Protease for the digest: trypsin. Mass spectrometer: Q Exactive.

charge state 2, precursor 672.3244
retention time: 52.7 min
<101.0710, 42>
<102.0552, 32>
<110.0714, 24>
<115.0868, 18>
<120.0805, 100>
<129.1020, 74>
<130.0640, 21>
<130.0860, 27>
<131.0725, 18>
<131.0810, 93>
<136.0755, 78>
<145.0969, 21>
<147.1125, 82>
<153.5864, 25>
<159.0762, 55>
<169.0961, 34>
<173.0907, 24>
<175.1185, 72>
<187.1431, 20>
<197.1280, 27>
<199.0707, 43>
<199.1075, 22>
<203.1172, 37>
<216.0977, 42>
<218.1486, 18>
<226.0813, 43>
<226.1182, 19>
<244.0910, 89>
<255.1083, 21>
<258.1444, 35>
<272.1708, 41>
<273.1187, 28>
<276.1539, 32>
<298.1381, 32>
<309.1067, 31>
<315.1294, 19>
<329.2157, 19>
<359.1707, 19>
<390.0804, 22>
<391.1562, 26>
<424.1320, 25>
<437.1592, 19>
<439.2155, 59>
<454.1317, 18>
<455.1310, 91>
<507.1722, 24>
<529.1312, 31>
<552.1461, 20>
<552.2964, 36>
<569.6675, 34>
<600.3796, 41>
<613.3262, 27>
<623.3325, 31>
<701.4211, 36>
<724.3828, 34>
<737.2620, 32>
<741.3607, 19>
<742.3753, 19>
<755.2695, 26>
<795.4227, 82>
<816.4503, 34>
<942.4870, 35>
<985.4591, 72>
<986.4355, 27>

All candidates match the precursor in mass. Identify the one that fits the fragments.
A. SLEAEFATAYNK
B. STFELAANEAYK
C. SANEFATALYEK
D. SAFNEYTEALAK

Candidate C.

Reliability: 99%
Annotation: 102.0552 is immonium E; 120.0805 is immonium F; 129.1020 is y1-H2O; 130.0860 is y1-NH3; 131.0810 is a2; 136.0755 is immonium Y; 147.1125 is y1; 159.0762 is b2; 255.1083 is b3-H2O; 258.1444 is y2-H2O; 273.1187 is b3; 276.1539 is y2; 315.1294 is internal-ANE; 391.1562 is internal-NEF; 439.2155 is y3; 552.2964 is y4; 623.3325 is y5; 724.3828 is y6; 795.4227 is y7; 942.4870 is y8